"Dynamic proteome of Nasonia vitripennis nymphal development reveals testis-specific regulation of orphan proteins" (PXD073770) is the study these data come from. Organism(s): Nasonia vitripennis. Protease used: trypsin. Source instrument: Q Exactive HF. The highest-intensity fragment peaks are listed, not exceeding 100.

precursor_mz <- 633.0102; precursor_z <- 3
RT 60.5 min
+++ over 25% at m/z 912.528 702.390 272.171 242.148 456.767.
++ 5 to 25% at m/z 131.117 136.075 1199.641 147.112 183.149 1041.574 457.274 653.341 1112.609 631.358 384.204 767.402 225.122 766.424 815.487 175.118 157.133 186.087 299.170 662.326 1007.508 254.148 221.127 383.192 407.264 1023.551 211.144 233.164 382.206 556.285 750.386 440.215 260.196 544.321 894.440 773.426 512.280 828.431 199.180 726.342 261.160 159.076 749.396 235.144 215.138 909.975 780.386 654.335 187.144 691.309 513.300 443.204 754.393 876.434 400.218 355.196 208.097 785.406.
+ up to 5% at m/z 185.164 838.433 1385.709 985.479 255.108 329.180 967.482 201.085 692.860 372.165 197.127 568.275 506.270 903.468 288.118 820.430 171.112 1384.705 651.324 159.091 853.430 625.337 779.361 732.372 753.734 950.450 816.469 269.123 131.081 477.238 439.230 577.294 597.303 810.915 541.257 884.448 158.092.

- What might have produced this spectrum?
  LQGTLGQSAEPIASHFIK - 99%

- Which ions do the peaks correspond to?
  131.081 (int. GT-CO), 147.112 (y1), 158.092 (int. QG-CO), 159.076 (int. GT), 171.112 (int. LG), 183.149 (int. PI-CO), 186.087 (int. QG), 187.144 (int. TL-CO), 197.127 (int. TL-H2O), 201.085 (int. AE), 211.144 (int. PI), 215.138 (int. TL), 225.122 (b2-NH3), 233.164 (int. FI-CO), 242.148 (b2), 260.196 (y2), 261.160 (int. FI), 288.118 (int. SAE), 299.170 (b3), 329.180 (int. GTLG), 372.165 (int. SHF), 382.206 (b4-H2O), 383.192 (b4-NH3), 400.218 (b4), 407.264 (y3), 443.204 (int. ASHF), 456.767 (y8++), 506.270 (int. PIASH), 512.280 (y9-H2O++), 513.300 (b5), 544.321 (y4), 631.358 (y5), 653.341 (int. PIASHF), 692.860 (y13++), 702.390 (y6), 749.396 (y14++), 767.402 (b8-H2O), 785.406 (b8), 828.431 (y16++), 838.433 (b9-H2O), 912.528 (y8), 967.482 (b10-H2O), 985.479 (b10), 1023.551 (y9-H2O), 1041.574 (y9), 1112.609 (y10), 1199.641 (y11), 1384.705 (y13)